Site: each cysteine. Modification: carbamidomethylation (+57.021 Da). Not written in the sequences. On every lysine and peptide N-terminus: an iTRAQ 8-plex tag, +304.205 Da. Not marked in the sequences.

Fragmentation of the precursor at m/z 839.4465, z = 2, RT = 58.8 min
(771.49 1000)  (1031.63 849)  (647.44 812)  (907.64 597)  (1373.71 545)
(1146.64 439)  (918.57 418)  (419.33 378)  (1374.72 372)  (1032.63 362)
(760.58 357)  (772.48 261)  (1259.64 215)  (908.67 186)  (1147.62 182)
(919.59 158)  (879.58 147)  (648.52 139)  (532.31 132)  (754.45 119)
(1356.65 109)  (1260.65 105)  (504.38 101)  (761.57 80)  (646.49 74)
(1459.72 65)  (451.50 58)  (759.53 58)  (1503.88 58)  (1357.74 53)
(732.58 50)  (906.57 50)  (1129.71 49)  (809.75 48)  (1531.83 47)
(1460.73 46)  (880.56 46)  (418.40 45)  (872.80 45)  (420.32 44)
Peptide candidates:
  NIDLFPQNQER (99%)
Molecular formula: C66[13C]7H116N21[15N]O23 | Mass error: -0.3 ppm | Intensity explained: 83% | Protein: Solute carrier family 12 member 7 (Slc12a7, Q5RK27) | Measured neutral mass: 1676.878 Da
Matched peaks: b1 at 419.33, b1 isotope at 420.32, a2 at 504.38, b2 at 532.31, b3 at 647.44, b3 isotope at 648.52, a4 at 732.58, y6-NH3 at 754.45, b4 at 760.58, b4 isotope at 761.57, y6 at 771.49, y6 isotope at 772.48, a5 at 879.58, b5 at 907.64, b5 isotope at 908.67, y7 at 918.57, y7 isotope at 919.59, y8 at 1031.63, y8 isotope at 1032.63, y9-NH3 at 1129.71, y9 at 1146.64, y9 isotope at 1147.62, y10 at 1259.64, y10 isotope at 1260.65, b9-H2O at 1356.65, b10 at 1503.88

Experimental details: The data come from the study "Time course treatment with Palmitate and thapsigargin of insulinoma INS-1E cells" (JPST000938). Source organism: Rattus rattus. The sample: material: INS-1E insulinoma cells; strain: INS-1E. Cleavage enzyme: trypsin. The instrument was LTQ Orbitrap Velos, and the fragmentation method was CID. MS2 resolution: low (0.5 m/z tolerance).